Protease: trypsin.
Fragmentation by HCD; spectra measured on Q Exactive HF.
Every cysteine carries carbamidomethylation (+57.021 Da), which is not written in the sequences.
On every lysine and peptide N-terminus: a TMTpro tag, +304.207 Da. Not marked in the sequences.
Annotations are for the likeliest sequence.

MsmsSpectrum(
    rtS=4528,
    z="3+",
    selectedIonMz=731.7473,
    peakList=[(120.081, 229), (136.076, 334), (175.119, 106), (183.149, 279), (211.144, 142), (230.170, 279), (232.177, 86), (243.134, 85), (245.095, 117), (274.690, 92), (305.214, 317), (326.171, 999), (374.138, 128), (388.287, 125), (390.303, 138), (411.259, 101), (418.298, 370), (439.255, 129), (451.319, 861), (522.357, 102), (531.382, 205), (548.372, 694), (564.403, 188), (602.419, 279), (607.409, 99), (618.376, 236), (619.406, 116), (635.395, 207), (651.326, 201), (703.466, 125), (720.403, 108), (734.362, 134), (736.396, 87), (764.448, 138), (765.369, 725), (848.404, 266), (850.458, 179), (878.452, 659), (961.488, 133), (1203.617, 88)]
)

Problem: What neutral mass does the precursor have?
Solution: Multiplying (m/z − 1.00728) by 3 gives a neutral mass of 2192.220 Da.

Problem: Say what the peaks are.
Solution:
451.32: y1 +K
548.37: y2 +P
274.69: y2++
764.45: y4 +ES
651.33: b4
765.37: b5 +N
878.45: b6 +I
1203.62: b9 +PID
618.38: y3-NH3
850.46: a6
326.17: int(PID)
439.26: int(IPID)
305.21: cleaved tag

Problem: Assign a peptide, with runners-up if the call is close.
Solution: GSSN(deam)NIPIDILESPK
Confidence in the match: probable, 90%

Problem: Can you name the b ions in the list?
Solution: b4, b5, b6 and b9.

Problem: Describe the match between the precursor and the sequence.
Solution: Theoretical m/z 731.7468; mass error +0.7 ppm.

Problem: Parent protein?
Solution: 17.4 kDa class III heat shock protein (HSP17.4B, Q9SYG1), residues 37 to 51; the same sequence is also encoded elsewhere (other genes: 4).